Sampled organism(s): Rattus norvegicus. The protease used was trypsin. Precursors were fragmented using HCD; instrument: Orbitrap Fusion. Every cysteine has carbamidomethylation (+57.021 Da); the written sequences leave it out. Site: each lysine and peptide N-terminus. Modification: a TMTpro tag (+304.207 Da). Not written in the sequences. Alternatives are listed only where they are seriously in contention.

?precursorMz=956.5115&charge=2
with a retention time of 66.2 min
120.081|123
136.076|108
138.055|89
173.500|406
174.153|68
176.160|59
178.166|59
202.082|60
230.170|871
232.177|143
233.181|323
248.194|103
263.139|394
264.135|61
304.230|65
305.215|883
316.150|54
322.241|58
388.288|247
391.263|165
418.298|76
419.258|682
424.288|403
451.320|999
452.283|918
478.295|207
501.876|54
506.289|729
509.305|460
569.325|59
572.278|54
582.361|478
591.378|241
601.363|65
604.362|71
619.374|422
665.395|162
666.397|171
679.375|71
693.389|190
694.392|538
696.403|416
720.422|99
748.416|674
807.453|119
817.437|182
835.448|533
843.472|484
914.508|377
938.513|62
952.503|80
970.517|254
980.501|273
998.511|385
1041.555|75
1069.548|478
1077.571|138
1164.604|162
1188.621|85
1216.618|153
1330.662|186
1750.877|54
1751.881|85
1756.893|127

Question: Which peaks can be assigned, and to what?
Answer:
451.320: y(1)
305.215: cleaved tag
506.289: b(2)
419.258: b(1)
748.416: b(4)
835.448: b(5)
843.472: y(4)
582.361: y(2)
1069.548: b(7)
619.374: b(3)
696.403: y(3)
998.511: b(6)
914.508: y(5)
980.501: b(6)-H2O
970.517: a(6)
591.378: a(3)
478.295: a(2)
1330.662: b(9)
817.437: b(5)-H2O
391.263: a(1)
1164.604: y(7)
1216.618: b(8)
1077.571: y(6)
120.081: immonium F
807.453: a(5)
136.076: immonium Y
720.422: a(4)
1188.621: a(8)
1041.555: a(7)
679.375: y(3)-NH3
601.363: b(3)-H2O

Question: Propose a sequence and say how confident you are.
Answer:
- NSLESYAFNMK: near certain, 99%

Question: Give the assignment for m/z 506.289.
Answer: That's b(2) at m/z 506.289, in other words the first 2 residues (NS), charge 1+.

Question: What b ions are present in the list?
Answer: b1, b2, b3, b4, b5, b6, b7, b8 and b9.